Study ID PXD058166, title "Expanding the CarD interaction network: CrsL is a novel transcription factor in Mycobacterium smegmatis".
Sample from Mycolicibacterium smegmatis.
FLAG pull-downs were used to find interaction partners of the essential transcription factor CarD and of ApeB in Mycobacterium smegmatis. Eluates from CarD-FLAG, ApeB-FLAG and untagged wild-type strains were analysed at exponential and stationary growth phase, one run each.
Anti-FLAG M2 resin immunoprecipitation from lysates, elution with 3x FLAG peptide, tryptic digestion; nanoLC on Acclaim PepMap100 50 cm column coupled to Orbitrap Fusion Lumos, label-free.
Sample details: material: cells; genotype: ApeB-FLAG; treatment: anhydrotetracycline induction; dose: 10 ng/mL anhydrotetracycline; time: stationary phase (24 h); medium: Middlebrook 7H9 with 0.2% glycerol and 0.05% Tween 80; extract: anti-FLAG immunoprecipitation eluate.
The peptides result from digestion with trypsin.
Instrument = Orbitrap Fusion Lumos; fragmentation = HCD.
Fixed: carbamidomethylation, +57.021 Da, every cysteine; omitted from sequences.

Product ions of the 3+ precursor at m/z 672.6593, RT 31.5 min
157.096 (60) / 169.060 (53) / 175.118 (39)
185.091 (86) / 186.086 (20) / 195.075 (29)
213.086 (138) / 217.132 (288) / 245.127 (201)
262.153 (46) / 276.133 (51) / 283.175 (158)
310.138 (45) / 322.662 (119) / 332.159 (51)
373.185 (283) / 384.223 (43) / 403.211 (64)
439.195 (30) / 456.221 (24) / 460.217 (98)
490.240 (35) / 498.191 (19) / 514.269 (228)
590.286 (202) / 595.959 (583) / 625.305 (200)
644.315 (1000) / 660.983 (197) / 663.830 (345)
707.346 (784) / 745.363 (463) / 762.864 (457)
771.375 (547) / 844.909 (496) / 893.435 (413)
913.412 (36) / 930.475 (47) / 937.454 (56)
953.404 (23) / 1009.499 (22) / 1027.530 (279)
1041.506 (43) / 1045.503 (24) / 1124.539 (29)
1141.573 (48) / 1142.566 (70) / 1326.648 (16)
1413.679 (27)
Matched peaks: y6 (644.315), y14++ (707.346), y17+++ (595.959), y15++ (771.375), y16++ (844.909), y7 (745.363), y15-NH3++ (762.864), y17++ (893.435), y13++ (663.830), internal PF-CO (217.132), y7++ (373.185), y10 (1027.530), y10++ (514.269), internal PF (245.127), internal PGK (283.175), b2-H2O (213.086), y6++ (322.662), internal SPFQ (460.217), internal SP (185.091), y3 (403.211), internal SP-CO (157.096), internal SPF (332.159), internal FQ (276.133), y11 (1141.573), y9 (930.475), b3-H2O (310.138), internal PGKT (384.223), y1 (175.118), y4 (490.240), y11-NH3 (1124.539), y14 (1413.679), internal GQ (186.086), y13 (1326.648)
First choice: (ac)-TSPFQSGQNPGKTPGSPMR
Conf.: 99%
Elemental formula: C85H134N26O29S; Share of listed intensity explained: 88%; Backbone bonds with an ion: 13 of 18; Source protein: Transmembrane protein (MSMEI_4935, I7GEP4); Protein positions: 2-20; Taxon: Mycolicibacterium smegmatis